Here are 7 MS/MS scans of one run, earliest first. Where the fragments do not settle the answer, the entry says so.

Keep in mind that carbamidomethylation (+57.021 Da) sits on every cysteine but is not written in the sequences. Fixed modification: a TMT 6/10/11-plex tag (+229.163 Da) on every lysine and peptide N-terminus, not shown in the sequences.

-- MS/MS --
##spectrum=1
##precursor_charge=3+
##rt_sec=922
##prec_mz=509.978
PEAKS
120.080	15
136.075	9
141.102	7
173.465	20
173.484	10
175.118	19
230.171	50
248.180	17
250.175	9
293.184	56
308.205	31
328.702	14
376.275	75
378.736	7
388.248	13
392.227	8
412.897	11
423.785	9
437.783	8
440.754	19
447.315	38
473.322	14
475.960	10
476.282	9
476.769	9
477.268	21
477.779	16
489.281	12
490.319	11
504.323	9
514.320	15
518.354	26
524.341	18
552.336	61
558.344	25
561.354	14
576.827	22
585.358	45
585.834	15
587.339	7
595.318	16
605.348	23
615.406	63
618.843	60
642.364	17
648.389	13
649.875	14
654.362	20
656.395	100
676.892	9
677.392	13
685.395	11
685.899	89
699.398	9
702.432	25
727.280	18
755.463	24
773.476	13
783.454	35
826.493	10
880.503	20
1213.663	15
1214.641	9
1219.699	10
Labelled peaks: y1 = 376.28, y2 = 447.32, y3 = 518.35, y4 = 615.41, y4++ = 308.21, y5 = 702.43, y6 = 773.48, b4 = 514.32, b5 = 585.36, b6 = 656.40, b7 = 755.46, b8 = 826.49, whole tag = 230.17
Assignment: AAAAAAVASPAAK
ID confidence: 90%
Chemical formula: C62[13C]8H120N16[15N]2O19 | Share of listed intensity explained: 36% | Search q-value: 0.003 | Organism: Chlamydomonas reinhardtii | Residues the ladder does not order: A1-A4

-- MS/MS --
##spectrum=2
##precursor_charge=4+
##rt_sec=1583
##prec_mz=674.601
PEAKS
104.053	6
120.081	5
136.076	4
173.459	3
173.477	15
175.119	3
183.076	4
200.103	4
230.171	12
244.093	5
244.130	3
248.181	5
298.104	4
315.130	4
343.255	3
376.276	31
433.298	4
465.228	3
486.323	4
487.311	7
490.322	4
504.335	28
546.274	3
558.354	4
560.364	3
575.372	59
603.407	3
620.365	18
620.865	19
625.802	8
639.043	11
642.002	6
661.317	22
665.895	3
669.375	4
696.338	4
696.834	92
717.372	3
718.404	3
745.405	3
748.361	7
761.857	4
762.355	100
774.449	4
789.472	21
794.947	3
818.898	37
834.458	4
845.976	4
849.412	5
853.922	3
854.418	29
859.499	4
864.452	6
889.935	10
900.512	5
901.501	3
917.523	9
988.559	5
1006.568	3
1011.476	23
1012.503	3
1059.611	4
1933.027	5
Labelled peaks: y1 = 376.28, y2 = 504.34, y3 = 575.37, y5 = 789.47, y6 = 917.52, y7 = 988.56, y8 = 1059.61, b9++ = 625.80, b10++ = 661.32, b11++ = 696.83, b12++ = 762.36, b13++ = 818.90, b14++ = 854.42, b15++ = 889.94, b17++ = 1011.48, y2-H2O = 486.32, y2-NH3 = 487.31, AQ internal = 200.10, QD internal = 244.09, AQD internal = 315.13, imm. M = 104.05, imm. Y = 136.08, whole tag = 230.17
Assignment: ADRDESSPYAAMLAAQDVAQK
ID confidence: 99%
Chemical formula: C109[13C]8H189N29[15N]2O39S | Share of listed intensity explained: 72% | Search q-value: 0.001 | Organism: Chlamydomonas reinhardtii | Residues the ladder does not order: A1-Y9

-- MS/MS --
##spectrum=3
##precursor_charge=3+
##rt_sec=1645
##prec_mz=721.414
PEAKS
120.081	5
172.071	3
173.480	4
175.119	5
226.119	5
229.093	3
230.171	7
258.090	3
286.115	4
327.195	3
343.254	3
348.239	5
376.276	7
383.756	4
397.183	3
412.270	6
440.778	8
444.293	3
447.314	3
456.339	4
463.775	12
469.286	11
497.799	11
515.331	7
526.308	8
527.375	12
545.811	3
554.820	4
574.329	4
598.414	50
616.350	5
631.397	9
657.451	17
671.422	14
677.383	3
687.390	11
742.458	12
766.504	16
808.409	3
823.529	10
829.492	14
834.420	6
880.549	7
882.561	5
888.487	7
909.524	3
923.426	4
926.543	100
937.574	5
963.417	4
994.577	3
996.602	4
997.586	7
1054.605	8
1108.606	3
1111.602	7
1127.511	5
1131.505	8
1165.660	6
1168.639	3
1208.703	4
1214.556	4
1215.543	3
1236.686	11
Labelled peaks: y1 = 175.12, y4 = 444.29, y5 = 515.33, y7 = 671.42, y8 = 742.46, y9 = 829.49, y10 = 926.54, y10++ = 463.78, y11 = 997.59, y12 = 1054.61, y14 = 1168.64, b1 = 343.25, b2 = 456.34, b3 = 527.38, b4 = 598.41, b6 = 766.50, b7 = 823.53, b8 = 880.55, b9 = 937.57, b13 = 1165.66, b14 = 1236.69, y10-NH3 = 909.52, a14 = 1208.70, GGG internal = 172.07, PAG internal = 226.12, GGGG internal = 229.09, PAGGGG internal = 397.18, whole tag = 230.17
Assignment: LLAAPAGGGGGGGAPSAGVAGVLR
ID confidence: 99%
Chemical formula: C91[13C]4H161N28[15N]O28 | Share of listed intensity explained: 62% | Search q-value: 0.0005 | Organism: Chlamydomonas reinhardtii | Residues the ladder does not order: P5-A6, G18-V19, G21-L23

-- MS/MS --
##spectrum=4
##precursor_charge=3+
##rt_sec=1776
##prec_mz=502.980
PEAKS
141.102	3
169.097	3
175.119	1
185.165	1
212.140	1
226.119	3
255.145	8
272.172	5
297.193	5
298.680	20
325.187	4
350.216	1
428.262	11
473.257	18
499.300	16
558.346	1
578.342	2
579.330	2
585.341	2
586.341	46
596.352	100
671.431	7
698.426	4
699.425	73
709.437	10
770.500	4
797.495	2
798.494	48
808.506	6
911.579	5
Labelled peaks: y1 = 175.12, y2 = 272.17, y4 = 428.26, y5 = 499.30, y6 = 596.35, y6++ = 298.68, y7 = 709.44, y8 = 808.51, b3 = 473.26, b4 = 586.34, b5 = 699.43, b6 = 798.49, b7 = 911.58, y2-NH3 = 255.15, y6-NH3 = 579.33, a4 = 558.35, a5 = 671.43, a6 = 770.50, PA-CO internal = 141.10, PA internal = 169.10, PAG internal = 226.12, PAGV internal = 325.19
Assignment: GADLIVIPAGVPR
ID confidence: 99%
Chemical formula: C66[13C]4H120N17[15N]O18 | Share of listed intensity explained: 96% | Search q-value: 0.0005 | Organism: Chlamydomonas reinhardtii | Residues the ladder does not order: G1-D3, G10-V11

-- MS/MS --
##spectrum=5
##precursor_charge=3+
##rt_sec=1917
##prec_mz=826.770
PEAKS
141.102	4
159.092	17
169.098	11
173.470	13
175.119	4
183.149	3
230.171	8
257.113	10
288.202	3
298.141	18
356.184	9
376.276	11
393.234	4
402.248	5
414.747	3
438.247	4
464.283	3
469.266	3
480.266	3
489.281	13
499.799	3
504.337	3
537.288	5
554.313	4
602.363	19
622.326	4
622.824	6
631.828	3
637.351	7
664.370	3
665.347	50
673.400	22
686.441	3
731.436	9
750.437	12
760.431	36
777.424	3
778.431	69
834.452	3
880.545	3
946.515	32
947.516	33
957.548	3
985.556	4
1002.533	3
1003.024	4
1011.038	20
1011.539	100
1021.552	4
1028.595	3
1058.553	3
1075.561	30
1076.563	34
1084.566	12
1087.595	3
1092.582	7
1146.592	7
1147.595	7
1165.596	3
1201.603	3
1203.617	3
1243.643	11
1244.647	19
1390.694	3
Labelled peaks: y1 = 376.28, y3 = 504.34, y6 = 834.45, b5 = 731.44, whole tag = 230.17
Assignment: M[Oxidation]ALGLPVAAVMNCADNTGAK
ID confidence: 60%

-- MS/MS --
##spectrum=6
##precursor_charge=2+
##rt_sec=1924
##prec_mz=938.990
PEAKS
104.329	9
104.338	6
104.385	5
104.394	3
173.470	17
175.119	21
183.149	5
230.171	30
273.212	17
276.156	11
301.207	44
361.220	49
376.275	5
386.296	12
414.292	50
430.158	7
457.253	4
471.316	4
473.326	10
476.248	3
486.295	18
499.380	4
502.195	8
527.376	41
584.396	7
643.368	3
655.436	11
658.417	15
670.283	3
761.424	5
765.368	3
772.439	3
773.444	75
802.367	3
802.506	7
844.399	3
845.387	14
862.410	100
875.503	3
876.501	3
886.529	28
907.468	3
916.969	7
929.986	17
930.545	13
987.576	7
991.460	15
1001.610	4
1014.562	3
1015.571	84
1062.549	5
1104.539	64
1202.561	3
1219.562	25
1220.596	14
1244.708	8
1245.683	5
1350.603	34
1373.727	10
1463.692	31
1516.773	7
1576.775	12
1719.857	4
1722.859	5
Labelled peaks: y1 = 175.12, y3 = 361.22, y4 = 476.25, y8 = 862.41, y9 = 991.46, y10 = 1104.54, y11 = 1219.56, y12 = 1350.60, y13 = 1463.69, y14 = 1576.78, b1 = 301.21, b2 = 414.29, b3 = 527.38, b4 = 658.42, b5 = 773.44, b6 = 886.53, b7 = 1015.57, b12 = 1516.77, y8-H2O = 844.40, y8-NH3 = 845.39, a1 = 273.21, a2 = 386.30, a3 = 499.38, a7 = 987.58, prec-H2O++ = 929.99, PGTMD internal = 502.20, whole tag = 230.17
Assignment: AILMDLEPGTMDSVR
ID confidence: 99%
Chemical formula: C77[13C]4H138N19[15N]O26S2 | Share of listed intensity explained: 77% | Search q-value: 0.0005 | Organism: Chlamydomonas reinhardtii | Residues the ladder does not order: P8-M11, S13-V14

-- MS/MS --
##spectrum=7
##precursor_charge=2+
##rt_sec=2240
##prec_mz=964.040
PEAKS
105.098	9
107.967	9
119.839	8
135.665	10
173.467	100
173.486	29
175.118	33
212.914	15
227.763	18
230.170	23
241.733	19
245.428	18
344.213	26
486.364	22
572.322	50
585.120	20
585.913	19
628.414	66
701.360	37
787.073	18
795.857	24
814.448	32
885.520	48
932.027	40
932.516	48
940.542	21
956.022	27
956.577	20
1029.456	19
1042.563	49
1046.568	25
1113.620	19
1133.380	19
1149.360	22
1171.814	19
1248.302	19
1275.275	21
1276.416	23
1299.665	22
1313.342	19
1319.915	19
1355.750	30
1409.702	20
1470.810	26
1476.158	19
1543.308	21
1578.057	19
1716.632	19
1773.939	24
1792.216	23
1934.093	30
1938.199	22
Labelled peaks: y1 = 175.12, y6 = 628.41, y9 = 885.52, y13 = 1355.75, b1 = 344.21, b3 = 572.32, b4 = 701.36, b5 = 814.45, b7 = 1042.56, b10 = 1299.67, whole tag = 230.17
Assignment: NLDEIIDAADGVILAR
ID confidence: 99%
Chemical formula: C81[13C]4H144N21[15N]O28 | Share of listed intensity explained: 31% | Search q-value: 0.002 | Organism: Chlamydomonas reinhardtii | Residues the ladder does not order: L2-D3, I6-D7, A8-D10, G11-A15

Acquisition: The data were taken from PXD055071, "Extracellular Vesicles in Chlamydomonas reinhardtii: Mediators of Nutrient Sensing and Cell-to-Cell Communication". Taxon: Chlamydomonas reinhardtii. Cells grown in TAP or nitrogen-free TAP under continuous light at 25 °C; extracellular vesicles isolated from culture medium and proteins analysed by LC-MS/MS on an Orbitrap Fusion. Sample details: material: extracellular vesicles from culture medium. The peptides come from proteins digested with trypsin. Precursors were fragmented using HCD; instrument: Orbitrap Fusion.